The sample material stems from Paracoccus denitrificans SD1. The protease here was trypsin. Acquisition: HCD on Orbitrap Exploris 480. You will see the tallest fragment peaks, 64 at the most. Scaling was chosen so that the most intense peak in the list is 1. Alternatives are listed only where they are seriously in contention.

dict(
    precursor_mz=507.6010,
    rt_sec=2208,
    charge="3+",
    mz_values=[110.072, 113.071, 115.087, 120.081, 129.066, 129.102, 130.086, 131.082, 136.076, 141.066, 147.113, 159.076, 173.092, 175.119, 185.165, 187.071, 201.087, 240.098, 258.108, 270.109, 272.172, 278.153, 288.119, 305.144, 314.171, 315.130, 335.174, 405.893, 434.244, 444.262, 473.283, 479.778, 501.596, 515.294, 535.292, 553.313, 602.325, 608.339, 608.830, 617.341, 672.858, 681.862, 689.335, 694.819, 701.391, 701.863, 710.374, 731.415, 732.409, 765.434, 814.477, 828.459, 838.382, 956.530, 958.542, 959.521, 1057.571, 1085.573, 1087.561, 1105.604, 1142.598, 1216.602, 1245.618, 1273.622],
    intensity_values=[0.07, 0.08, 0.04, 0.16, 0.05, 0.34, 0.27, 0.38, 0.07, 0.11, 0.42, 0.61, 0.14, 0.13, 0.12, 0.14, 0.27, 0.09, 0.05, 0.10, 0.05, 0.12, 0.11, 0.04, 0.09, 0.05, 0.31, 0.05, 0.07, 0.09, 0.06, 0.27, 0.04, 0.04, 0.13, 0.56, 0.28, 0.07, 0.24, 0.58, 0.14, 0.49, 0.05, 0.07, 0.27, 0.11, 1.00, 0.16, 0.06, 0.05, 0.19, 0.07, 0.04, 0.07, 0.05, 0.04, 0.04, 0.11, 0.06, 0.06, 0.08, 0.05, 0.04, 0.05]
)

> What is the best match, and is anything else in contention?
TGEQFARPVTVGMK
How sure: confident, 99%
Lower-ranked matches: -

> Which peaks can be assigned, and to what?
120.081 = immonium F | 129.102 = y1-H2O+ | 130.086 = y1-NH3+ | 131.082 = a2+ | 141.066 = b2-H2O+ | 147.113 = y1+ | 159.076 = b2+ | 187.071 = internal GE | 240.098 = internal EQ-H2O | 258.108 = internal EQ | 270.109 = b3-H2O+ | 278.153 = y2+ | 288.119 = b3+ | 315.130 = internal GEQ | 335.174 = y3+ | 434.244 = y4+ | 444.262 = y8++ | 479.778 = y9++ | 501.596 = precursor-H2O+++ | 535.292 = y5+ | 553.313 = y10++ | 608.339 = y11-H2O++ | 608.830 = y11-NH3++ | 617.341 = y11++ | 672.858 = y12-H2O++ | 681.862 = y12++ | 701.863 = y13-NH3++ | 710.374 = y13++ | 731.415 = y7+ | 958.542 = y9+ | 1087.561 = b10+

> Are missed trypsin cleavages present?
None were missed.

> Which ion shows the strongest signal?
Peak at m/z 710.374, assigned y13++: the last 13 residues (GEQFARPVTVGMK), charge 2+.